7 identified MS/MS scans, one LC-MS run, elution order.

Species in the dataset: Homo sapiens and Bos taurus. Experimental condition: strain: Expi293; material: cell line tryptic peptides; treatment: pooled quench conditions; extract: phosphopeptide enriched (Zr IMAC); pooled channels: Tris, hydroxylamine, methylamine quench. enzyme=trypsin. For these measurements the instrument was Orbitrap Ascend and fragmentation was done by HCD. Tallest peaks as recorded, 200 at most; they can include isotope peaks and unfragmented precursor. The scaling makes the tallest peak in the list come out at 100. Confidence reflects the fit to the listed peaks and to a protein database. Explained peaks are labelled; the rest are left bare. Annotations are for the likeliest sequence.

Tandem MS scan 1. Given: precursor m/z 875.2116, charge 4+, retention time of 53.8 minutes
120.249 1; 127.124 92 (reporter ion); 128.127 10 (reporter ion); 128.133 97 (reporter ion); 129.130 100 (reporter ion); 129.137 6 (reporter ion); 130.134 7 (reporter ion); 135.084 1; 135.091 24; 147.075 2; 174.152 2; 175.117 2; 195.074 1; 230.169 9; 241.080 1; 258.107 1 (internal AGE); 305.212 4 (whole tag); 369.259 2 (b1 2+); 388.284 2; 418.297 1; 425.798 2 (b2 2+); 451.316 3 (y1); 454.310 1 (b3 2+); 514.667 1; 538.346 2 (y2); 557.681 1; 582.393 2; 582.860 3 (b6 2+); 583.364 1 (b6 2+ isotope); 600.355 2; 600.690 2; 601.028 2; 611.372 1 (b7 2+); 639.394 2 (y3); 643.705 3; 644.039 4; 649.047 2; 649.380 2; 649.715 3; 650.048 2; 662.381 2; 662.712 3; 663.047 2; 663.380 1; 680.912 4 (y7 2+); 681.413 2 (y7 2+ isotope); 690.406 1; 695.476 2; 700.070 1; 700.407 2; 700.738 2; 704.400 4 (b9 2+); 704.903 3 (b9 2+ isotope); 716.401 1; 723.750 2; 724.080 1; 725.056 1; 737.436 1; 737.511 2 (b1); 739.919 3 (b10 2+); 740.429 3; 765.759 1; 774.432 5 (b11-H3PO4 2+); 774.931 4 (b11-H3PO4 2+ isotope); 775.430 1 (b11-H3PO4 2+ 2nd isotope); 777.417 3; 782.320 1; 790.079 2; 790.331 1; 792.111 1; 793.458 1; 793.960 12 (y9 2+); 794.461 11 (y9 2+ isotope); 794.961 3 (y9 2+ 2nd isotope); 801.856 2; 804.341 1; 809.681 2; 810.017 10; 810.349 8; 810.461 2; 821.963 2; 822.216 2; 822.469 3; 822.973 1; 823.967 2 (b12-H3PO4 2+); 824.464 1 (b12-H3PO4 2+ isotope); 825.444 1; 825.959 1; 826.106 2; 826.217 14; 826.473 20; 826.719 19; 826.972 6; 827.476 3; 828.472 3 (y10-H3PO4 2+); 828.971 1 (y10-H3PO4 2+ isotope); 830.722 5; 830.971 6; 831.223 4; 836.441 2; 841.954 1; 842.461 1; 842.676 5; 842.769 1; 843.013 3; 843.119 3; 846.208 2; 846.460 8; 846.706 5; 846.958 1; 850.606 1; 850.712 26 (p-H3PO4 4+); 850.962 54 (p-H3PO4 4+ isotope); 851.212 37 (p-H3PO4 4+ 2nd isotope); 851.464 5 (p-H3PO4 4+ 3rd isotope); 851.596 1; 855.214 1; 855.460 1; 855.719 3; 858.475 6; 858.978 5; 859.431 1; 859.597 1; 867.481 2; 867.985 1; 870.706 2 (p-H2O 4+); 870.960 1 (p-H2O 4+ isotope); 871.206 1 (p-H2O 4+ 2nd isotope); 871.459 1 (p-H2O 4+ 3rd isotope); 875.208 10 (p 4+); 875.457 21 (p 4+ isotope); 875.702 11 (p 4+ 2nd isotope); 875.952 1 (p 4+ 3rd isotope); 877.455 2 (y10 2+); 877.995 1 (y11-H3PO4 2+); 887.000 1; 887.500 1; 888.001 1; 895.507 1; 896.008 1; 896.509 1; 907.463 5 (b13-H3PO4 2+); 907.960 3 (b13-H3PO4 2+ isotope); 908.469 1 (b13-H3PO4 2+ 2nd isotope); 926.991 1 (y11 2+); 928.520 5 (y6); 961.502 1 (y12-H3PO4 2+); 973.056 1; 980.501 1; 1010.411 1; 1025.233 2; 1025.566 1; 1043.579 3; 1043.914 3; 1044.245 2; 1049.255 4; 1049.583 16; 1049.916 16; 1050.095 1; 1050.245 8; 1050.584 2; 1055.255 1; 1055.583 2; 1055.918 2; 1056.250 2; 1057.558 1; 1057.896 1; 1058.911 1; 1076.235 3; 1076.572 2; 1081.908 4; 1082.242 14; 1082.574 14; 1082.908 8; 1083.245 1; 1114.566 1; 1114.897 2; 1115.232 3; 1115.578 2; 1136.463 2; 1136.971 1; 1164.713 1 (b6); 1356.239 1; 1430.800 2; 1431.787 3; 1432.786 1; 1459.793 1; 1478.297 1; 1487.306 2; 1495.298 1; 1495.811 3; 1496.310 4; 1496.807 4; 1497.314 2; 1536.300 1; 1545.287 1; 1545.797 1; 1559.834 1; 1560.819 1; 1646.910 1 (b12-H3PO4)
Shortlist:
  [+304.2071]-K[+304.2071]LGAGEGGEAS[+79.9663]VS[+79.9663]PEK[+304.2071]TSTTSK[+304.2071] | 99%
Formula: C119[13C]28H251N29[15N]8O54P2; Share of listed intensity explained: 57%; Backbone bonds with an ion: 15 of 21; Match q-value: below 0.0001

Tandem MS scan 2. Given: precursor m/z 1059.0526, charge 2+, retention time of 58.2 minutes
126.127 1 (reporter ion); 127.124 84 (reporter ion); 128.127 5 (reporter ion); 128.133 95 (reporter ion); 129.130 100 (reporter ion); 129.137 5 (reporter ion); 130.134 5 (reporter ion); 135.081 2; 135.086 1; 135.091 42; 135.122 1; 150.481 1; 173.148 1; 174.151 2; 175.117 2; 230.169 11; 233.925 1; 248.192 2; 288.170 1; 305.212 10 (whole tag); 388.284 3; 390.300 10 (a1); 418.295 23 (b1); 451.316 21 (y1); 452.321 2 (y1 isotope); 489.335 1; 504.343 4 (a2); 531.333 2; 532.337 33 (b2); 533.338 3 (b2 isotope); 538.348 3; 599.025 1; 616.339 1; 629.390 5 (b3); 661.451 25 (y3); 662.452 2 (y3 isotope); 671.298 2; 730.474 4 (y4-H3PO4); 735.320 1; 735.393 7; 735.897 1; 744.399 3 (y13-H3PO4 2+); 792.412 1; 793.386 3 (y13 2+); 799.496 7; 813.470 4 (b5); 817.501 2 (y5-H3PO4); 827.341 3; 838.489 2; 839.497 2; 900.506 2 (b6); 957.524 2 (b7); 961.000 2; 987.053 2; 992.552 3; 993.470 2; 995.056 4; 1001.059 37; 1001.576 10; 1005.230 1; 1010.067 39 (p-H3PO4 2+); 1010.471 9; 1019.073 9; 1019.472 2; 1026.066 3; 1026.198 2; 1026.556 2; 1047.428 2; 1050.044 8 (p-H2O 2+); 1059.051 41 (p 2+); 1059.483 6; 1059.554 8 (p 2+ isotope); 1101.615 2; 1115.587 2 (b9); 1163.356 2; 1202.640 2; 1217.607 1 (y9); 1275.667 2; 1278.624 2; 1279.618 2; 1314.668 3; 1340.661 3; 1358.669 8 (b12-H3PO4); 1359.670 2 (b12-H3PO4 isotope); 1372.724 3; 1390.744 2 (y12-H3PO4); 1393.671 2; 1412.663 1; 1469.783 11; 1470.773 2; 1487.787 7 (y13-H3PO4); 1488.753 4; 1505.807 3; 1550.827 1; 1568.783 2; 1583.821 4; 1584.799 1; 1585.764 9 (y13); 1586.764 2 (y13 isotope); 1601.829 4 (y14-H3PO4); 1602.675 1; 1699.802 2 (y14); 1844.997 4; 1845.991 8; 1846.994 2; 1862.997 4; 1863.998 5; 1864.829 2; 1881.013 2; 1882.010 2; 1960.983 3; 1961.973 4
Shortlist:
  [+304.2071]-INPPSSGGTSSS[+79.9663]PIK[+304.2071] | 95%
Formula: C76[13C]14H152N19[15N]4O32P; Share of listed intensity explained: 67%; Backbone bonds with an ion: 9 of 14

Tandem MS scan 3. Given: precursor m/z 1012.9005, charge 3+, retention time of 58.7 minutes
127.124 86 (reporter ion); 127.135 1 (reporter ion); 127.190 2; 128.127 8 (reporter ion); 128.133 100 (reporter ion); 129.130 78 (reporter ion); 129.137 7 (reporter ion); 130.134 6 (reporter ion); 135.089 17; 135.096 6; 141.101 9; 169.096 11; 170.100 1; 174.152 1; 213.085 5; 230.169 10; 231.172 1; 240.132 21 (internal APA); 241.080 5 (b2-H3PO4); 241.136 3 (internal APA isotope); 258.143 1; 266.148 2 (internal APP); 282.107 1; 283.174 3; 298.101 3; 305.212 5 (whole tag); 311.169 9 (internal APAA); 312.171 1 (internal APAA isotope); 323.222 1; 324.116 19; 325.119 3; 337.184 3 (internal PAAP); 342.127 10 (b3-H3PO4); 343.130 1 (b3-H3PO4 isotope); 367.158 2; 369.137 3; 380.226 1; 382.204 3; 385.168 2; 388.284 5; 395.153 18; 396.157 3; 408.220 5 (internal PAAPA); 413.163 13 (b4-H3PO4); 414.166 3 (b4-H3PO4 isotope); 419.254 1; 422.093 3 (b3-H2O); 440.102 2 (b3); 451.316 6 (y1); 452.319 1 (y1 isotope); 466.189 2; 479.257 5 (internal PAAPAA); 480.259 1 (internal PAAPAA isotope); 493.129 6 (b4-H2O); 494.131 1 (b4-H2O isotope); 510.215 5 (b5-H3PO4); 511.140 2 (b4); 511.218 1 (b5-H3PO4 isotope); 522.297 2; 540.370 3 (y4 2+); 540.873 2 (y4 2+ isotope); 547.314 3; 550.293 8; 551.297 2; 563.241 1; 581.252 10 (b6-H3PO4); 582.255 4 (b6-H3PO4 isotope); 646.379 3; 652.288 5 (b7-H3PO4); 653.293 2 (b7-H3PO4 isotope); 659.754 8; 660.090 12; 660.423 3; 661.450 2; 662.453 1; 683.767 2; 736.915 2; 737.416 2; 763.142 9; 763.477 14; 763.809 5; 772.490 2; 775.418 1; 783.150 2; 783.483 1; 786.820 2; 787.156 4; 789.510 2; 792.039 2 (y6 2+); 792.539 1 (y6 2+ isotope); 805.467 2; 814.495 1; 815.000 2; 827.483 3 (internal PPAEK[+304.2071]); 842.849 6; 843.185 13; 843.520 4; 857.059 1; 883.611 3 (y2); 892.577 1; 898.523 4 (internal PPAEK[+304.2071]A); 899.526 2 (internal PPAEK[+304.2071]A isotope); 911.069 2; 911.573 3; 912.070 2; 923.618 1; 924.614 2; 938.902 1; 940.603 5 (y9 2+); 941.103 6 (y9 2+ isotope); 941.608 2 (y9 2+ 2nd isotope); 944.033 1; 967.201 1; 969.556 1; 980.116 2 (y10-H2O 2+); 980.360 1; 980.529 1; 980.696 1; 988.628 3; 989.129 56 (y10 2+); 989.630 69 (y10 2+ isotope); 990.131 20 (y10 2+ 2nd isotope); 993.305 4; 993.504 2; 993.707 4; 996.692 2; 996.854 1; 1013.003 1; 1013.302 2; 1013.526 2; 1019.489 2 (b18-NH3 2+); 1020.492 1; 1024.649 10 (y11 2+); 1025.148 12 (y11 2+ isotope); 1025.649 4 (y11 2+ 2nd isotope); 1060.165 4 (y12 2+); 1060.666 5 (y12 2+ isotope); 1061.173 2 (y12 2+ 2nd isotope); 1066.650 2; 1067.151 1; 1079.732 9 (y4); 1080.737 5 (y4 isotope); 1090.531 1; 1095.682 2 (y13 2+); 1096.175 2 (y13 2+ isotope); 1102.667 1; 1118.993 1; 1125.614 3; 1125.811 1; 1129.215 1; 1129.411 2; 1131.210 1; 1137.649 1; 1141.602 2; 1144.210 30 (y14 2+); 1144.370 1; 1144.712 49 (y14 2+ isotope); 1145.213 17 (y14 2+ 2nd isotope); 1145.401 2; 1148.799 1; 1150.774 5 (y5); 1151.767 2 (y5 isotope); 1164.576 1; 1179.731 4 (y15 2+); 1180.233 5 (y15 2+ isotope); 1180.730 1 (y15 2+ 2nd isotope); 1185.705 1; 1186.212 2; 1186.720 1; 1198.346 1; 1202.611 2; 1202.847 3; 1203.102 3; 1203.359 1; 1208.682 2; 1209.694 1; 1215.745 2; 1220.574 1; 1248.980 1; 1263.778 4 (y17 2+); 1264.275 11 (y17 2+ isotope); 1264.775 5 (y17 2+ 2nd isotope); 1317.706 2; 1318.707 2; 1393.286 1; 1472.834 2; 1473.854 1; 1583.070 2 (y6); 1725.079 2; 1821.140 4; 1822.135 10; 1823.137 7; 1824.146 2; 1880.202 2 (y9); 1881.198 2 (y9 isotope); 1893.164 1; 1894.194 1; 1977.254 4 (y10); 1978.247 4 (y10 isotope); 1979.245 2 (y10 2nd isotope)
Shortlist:
  [+42.0106]-S[+79.9663]ETAPAAPAAAPPAEK[+304.2071]APVK[+304.2071]K[+304.2071] | 95%
Formula: C115[13C]21H226N27[15N]6O41P; Share of listed intensity explained: 68%; Backbone bonds with an ion: 14 of 20; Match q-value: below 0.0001

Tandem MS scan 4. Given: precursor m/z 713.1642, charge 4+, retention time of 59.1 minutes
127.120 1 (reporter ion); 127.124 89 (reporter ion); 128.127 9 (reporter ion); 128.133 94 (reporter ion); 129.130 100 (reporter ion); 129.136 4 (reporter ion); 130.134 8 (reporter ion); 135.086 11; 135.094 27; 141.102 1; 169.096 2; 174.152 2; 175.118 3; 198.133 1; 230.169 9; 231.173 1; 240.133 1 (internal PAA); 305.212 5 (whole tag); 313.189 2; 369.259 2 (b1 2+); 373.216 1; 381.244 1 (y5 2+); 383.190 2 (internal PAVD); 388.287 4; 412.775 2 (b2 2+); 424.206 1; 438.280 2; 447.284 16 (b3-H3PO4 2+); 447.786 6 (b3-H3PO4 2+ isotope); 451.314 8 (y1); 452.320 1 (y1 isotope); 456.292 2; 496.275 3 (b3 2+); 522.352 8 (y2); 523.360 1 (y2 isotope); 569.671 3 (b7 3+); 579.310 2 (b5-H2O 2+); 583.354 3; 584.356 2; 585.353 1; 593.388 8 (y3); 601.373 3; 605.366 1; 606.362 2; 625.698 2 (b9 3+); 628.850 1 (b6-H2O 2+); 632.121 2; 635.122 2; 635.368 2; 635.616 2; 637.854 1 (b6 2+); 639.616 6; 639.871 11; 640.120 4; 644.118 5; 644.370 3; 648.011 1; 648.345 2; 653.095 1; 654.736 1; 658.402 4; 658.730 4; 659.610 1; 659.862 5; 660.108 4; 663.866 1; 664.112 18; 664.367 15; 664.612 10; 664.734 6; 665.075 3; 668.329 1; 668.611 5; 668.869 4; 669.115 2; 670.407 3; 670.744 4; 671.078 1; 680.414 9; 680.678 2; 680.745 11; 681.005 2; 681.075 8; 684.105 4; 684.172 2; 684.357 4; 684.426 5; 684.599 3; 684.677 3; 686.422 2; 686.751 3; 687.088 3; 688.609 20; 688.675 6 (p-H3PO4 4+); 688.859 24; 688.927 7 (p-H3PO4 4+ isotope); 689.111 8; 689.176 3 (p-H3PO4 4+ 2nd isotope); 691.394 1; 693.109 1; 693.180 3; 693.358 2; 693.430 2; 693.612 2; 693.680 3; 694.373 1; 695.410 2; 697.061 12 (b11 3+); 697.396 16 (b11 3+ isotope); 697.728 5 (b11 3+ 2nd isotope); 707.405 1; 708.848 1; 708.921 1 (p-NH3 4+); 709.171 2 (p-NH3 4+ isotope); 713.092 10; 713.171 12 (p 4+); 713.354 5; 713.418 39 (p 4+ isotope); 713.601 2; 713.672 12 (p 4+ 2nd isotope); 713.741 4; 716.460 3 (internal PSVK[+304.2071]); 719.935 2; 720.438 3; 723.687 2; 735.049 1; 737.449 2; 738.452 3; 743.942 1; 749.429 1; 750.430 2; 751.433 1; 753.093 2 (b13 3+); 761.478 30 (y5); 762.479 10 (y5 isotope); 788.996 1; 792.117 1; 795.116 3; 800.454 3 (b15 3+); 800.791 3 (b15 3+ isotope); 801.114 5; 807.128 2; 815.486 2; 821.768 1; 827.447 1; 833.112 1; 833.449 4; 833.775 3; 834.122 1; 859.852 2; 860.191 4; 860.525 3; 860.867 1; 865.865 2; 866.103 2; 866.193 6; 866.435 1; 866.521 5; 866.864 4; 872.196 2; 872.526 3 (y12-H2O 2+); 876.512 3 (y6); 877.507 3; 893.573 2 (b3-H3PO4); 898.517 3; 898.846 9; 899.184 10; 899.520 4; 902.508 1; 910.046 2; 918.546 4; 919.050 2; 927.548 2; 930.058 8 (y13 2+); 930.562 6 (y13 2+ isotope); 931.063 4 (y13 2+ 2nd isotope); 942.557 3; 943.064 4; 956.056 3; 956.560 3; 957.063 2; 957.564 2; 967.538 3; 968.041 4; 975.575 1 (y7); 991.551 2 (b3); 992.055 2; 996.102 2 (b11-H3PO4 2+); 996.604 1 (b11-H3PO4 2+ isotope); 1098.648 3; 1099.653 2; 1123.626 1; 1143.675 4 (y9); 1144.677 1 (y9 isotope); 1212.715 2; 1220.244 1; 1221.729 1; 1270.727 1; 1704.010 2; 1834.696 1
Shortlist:
  [+304.2071]-K[+304.2071]SS[+79.9663]PSVK[+304.2071]PAVDPAAAK[+304.2071] | 98%
Formula: C100[13C]28H218N23[15N]8O37P; Share of listed intensity explained: 53%; Backbone bonds with an ion: 11 of 15; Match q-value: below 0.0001

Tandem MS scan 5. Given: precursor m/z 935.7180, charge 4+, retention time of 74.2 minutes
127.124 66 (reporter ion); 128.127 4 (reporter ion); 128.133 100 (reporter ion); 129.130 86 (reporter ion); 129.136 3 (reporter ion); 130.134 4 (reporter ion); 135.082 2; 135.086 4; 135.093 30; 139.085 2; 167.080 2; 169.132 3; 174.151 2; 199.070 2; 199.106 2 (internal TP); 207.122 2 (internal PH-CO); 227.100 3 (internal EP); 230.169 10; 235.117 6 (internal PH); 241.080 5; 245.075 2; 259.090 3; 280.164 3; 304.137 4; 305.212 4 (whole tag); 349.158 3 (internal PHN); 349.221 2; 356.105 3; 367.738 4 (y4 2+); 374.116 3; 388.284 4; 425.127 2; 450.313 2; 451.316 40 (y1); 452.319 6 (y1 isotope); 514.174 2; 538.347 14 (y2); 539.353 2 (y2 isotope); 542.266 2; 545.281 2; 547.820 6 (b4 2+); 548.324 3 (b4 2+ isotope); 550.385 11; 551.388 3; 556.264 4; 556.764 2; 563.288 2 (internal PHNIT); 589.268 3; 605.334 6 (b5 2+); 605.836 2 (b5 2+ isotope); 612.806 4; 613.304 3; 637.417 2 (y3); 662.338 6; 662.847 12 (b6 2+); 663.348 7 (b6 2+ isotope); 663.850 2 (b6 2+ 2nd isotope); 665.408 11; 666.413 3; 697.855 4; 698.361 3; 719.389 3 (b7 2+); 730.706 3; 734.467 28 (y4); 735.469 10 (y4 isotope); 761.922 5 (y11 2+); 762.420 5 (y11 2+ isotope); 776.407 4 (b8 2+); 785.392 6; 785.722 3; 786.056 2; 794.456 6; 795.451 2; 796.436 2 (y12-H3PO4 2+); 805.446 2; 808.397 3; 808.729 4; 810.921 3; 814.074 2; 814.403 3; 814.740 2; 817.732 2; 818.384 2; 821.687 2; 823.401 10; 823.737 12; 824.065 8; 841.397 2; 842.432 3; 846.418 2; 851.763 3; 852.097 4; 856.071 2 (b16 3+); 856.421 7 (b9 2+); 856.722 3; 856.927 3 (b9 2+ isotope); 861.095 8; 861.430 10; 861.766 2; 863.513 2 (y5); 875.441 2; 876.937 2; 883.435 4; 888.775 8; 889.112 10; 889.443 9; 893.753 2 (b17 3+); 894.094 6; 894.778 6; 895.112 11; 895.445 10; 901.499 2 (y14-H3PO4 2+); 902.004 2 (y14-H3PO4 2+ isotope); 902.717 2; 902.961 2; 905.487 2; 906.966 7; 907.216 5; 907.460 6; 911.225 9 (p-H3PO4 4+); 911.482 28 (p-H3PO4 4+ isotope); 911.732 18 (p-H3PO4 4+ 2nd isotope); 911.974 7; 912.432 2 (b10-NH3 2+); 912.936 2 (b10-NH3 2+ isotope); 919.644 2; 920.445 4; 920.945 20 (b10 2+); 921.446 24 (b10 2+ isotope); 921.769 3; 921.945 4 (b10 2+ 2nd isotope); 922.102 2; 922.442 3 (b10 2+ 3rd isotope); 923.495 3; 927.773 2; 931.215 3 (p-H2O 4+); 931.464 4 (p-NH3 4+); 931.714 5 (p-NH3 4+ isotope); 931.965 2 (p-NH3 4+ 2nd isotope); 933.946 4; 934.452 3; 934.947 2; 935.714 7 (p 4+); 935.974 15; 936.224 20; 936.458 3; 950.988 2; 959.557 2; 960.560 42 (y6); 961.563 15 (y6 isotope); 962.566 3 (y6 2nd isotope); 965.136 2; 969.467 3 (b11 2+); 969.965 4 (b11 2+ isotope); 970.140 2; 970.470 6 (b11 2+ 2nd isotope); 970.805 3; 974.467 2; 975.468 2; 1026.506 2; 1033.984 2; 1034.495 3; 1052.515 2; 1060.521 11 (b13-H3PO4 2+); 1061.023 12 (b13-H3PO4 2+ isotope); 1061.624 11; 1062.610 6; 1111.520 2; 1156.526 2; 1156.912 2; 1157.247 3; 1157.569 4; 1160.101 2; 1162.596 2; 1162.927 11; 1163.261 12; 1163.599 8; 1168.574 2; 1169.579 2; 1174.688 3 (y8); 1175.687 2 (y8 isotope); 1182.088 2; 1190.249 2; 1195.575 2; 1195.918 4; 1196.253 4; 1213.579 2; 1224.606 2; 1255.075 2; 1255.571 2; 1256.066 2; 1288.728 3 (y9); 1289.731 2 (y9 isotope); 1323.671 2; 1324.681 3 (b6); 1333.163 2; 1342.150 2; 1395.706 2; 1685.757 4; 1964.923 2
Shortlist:
  [+304.2071]-NK[+304.2071]QDDDLNC[+57.0215]EPLS[+79.9663]PHNITPEPVSK[+304.2071] | 99%
Formula: C139[13C]21H259N36[15N]6O55PS; Share of listed intensity explained: 56%; Backbone bonds with an ion: 18 of 23; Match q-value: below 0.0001

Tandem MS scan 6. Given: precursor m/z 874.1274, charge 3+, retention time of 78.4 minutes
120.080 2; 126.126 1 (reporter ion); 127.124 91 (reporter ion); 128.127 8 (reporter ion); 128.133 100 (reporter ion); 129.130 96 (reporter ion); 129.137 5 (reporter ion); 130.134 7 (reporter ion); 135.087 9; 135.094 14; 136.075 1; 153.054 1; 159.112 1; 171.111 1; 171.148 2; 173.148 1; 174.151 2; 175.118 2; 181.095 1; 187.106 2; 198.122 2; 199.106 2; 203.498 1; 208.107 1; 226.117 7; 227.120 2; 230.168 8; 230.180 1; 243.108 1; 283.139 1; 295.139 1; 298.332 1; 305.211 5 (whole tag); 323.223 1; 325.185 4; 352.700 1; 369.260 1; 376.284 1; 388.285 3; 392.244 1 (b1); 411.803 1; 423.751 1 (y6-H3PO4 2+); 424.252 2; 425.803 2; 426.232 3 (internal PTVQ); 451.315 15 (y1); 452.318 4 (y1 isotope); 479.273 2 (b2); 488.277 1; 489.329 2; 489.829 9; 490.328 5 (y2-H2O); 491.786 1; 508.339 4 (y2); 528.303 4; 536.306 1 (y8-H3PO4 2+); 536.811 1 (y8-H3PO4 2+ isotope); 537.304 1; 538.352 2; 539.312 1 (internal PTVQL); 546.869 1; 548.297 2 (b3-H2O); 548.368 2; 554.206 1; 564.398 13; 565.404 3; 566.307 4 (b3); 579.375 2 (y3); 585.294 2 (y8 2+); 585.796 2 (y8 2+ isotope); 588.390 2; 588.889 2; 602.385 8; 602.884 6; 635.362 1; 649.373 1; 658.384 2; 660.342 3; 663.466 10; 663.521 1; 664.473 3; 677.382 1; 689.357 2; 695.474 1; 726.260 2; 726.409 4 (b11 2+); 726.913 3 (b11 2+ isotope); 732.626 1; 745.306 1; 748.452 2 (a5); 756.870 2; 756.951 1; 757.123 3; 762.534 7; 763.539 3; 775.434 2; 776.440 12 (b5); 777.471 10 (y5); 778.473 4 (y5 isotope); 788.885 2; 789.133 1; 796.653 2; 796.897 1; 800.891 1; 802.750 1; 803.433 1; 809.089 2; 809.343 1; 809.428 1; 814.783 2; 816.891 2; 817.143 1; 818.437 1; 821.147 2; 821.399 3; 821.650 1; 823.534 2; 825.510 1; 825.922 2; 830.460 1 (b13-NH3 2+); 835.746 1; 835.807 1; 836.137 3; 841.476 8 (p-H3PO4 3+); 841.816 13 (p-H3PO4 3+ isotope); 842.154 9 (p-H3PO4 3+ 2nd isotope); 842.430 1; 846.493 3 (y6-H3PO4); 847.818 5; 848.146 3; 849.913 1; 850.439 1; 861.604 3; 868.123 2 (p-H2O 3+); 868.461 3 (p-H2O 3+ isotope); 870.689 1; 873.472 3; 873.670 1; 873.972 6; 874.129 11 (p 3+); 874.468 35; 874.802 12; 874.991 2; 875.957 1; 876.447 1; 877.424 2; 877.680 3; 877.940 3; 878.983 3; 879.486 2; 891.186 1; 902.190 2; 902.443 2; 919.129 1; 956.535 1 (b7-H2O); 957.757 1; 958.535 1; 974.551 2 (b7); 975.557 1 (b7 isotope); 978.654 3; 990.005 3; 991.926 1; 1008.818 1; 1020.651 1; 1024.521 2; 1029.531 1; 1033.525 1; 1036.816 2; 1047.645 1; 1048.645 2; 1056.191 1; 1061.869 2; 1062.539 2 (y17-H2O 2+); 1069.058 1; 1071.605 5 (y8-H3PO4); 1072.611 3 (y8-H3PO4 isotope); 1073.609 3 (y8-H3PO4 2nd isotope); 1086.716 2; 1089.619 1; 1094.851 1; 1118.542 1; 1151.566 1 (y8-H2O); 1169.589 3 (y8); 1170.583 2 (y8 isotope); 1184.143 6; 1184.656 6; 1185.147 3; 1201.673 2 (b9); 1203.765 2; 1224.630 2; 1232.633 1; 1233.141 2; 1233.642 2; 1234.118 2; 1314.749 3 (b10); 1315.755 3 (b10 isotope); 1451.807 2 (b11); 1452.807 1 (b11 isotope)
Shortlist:
  [+304.2071]-SSSPLPTVQLHPQS[+79.9663]PTAGK[+304.2071] | 99%
Formula: C100[13C]14H189N26[15N]4O37P; Share of listed intensity explained: 56%; Backbone bonds with an ion: 12 of 18; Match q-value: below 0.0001

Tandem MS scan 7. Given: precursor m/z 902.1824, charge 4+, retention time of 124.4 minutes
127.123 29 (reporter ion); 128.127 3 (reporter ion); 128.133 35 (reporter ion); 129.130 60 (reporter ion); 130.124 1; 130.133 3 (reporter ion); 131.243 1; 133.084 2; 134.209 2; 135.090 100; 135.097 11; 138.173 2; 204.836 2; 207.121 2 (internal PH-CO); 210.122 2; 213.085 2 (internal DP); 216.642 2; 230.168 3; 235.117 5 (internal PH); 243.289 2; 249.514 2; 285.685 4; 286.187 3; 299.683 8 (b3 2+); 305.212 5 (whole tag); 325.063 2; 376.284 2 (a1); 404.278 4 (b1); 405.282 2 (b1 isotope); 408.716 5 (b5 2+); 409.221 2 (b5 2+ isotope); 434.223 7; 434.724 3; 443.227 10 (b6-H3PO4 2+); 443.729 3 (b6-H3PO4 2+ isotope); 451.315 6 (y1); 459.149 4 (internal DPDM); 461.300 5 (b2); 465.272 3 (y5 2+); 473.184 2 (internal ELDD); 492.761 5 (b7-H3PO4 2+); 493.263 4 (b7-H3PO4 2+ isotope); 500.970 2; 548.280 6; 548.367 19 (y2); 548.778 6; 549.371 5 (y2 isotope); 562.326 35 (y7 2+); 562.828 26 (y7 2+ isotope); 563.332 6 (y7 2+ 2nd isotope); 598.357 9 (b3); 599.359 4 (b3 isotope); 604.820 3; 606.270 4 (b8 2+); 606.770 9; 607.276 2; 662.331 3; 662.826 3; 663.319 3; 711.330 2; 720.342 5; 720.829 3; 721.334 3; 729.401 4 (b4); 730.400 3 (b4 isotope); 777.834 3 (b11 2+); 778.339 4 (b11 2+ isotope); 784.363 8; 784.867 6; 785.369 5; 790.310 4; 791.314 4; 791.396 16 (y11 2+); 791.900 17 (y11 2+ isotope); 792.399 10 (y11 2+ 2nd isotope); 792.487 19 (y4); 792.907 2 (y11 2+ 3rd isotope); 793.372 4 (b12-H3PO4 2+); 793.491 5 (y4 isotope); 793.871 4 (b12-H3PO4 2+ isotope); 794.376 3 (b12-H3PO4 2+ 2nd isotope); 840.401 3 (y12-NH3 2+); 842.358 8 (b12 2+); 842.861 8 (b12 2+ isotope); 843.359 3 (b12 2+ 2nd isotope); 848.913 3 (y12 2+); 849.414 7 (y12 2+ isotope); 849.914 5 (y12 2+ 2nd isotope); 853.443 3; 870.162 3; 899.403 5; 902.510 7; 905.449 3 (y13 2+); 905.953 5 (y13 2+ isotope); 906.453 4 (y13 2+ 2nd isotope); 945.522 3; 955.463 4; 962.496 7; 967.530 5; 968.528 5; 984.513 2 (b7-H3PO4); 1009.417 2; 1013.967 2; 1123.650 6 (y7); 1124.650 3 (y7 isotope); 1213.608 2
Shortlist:
  [+304.2071]-VGHMSS[+79.9663]VELDDELLDPDMDPPHPFPK[+304.2071] | 85%
  [+304.2071]-VGHMS[+79.9663]SVELDDELLDPDMDPPHPFPK[+304.2071] | 15%
Positional isomers that this scan does not fully resolve.
Formula: C144[13C]14H244N33[15N]4O52PS2; Share of listed intensity explained: 63%; Backbone bonds with an ion: 16 of 25; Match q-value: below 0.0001